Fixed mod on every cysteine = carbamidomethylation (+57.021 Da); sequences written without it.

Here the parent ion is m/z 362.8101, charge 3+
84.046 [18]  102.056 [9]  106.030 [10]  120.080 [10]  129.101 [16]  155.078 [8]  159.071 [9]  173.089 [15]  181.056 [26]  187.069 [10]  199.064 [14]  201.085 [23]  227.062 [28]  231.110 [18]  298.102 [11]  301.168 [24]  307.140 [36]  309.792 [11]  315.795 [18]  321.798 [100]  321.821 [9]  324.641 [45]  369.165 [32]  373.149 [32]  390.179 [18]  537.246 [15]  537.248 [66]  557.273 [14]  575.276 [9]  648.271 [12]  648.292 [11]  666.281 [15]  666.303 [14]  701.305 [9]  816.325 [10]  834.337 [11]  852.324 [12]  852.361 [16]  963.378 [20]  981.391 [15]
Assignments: -
Peptide: unassigned
Neutral mass: 1085.408 Da

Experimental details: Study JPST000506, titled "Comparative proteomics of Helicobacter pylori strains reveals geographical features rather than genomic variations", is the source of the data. Sample details: organism: Helicobacter pylori. Proteolysis: trypsin.